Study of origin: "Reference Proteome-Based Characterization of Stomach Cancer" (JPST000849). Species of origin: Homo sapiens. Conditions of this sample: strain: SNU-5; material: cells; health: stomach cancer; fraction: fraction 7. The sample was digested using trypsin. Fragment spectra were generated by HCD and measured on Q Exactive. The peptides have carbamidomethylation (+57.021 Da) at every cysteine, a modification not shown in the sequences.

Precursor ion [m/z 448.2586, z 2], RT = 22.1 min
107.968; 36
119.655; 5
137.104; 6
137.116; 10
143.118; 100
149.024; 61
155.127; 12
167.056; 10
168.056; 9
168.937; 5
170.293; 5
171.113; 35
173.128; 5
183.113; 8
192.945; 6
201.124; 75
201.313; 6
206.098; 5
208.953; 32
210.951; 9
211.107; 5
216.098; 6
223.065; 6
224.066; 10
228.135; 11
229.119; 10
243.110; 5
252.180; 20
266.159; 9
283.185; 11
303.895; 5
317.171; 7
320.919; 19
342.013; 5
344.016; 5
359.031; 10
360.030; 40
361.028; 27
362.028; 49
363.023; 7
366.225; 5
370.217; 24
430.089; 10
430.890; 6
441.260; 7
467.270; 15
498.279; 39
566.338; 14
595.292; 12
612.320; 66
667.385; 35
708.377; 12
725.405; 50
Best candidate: GLLNGASQK[Label:13C(6)15N(2)]
Confidence: secure, 99%
Elemental formula: C31[13C]6H66N10[15N]2O13
Theoretical neutral mass: 894.5014 Da
Precursor error: +1.4 ppm
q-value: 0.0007
Protein: Splicing factor 3B subunit 3 (SF3B3, Q15393)
Observed mass: 894.503 Da
Fragment annotation:
107.968; 36 <none>
119.655; 5 <none>
137.104; 6 <none>
137.116; 10 <y1-H2O>
143.118; 100 <a2>
149.024; 61 <none>
155.127; 12 <y1>
167.056; 10 <none>
168.056; 9 <none>
168.937; 5 <none>
170.293; 5 <none>
171.113; 35 <b2>
173.128; 5 <none>
183.113; 8 <none>
192.945; 6 <none>
201.124; 75 <none>
201.313; 6 <none>
206.098; 5 <none>
208.953; 32 <none>
210.951; 9 <none>
211.107; 5 <none>
216.098; 6 <internal GAS>
223.065; 6 <none>
224.066; 10 <none>
228.135; 11 <none>
229.119; 10 <none>
243.110; 5 <internal NGA>
252.180; 20 <none>
266.159; 9 <y2-NH3>
283.185; 11 <y2>
303.895; 5 <none>
317.171; 7 <none>
320.919; 19 <none>
342.013; 5 <none>
344.016; 5 <none>
359.031; 10 <none>
360.030; 40 <none>
361.028; 27 <none>
362.028; 49 <none>
363.023; 7 <none>
366.225; 5 <none>
370.217; 24 <y3>
430.089; 10 <none>
430.890; 6 <none>
441.260; 7 <y4>
467.270; 15 <none>
498.279; 39 <y5>
566.338; 14 <none>
595.292; 12 <y6-NH3>
612.320; 66 <y6>
667.385; 35 <none>
708.377; 12 <y7-NH3>
725.405; 50 <y7>